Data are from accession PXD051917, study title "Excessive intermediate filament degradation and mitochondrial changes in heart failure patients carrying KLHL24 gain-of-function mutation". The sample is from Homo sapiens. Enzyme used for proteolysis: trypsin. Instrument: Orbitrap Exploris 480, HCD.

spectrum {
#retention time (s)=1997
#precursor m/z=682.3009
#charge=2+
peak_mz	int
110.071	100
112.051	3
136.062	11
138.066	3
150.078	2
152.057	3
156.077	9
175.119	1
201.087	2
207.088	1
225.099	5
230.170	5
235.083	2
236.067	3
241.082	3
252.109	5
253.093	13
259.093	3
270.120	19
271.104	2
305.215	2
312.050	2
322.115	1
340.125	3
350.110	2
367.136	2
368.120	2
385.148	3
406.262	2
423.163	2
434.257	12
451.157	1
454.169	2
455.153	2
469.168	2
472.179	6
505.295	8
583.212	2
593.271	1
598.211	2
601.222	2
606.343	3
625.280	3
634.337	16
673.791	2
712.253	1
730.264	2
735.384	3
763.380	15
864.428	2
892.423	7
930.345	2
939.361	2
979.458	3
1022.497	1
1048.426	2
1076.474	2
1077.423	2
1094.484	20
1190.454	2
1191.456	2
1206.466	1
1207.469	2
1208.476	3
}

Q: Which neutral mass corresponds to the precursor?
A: 1362.587 Da, from (m/z − 1.00728) × 2.

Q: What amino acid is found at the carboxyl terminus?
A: The residue is asparagine (N).

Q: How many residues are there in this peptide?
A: 9 residues in total.

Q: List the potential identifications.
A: [TMTpro]-EAEEESDHN, probability 99%

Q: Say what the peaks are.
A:
Imm-H	110.07
int AE	201.09
int EE-H2O	241.08
y2-H2O	252.11
y2-NH3	253.09
int EE	259.09
y2	270.12
intact tag	305.22
int SDH-H2O	322.12
int SDH	340.13
y3-H2O	367.14
y3-NH3	368.12
y3	385.15
a1	406.26
b1	434.26
y4-H2O	454.17
y4-NH3	455.15
int ESDH	469.17
y4	472.18
b2	505.30
y5-H2O	583.21
y5	601.22
a3	606.34
b3	634.34
precursor-NH3^2	673.79
y6-H2O	712.25
y6	730.26
a4	735.38
b4	763.38
a5	864.43
b5	892.42
y8	930.35
b6	979.46
b7-H2O	1076.47
b7	1094.48

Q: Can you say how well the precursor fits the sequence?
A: That is an error of +0.9 ppm, since the calculated m/z is 682.3003.

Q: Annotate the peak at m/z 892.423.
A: The m/z 892.423 peak is b5, meaning the first 5 residues (EAEEE), charge 1+.